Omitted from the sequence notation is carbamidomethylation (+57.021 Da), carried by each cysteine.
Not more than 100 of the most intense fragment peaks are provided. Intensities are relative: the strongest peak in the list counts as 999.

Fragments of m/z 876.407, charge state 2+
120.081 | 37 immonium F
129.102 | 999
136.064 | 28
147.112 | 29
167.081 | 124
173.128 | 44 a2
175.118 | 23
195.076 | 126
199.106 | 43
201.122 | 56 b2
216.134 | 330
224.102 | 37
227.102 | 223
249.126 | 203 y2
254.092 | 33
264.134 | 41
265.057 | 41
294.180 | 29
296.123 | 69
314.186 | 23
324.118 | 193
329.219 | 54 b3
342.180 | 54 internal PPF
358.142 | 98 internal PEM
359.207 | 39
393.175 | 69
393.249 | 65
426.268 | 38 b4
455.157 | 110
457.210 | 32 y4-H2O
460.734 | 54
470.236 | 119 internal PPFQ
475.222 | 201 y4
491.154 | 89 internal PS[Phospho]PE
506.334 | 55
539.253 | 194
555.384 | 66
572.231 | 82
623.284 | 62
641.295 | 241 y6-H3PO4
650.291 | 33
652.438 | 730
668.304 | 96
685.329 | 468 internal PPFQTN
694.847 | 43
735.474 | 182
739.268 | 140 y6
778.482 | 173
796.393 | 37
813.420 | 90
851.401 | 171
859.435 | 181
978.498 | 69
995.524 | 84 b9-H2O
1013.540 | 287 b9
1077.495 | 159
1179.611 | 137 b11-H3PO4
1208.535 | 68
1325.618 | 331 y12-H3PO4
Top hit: LSKPPFQTNPS[Phospho]PEMV - 90%
PTMs: phosphorylation on S11 | Molecular formula: C75H119N18O26PS | Theoretical neutral mass: 1750.8001 Da | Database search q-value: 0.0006 | Measured neutral mass: 1750.799 Da | Residues whose order the peaks leave open: L1-S2, P5-N9, P10-S11, P12-E13, M14-V15

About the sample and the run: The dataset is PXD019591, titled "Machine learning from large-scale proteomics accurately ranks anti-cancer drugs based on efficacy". Material from Homo sapiens was analysed. Sample conditions: material: cancer cell line. The proteins had been digested by trypsin. MS instrument: Q Exactive Plus.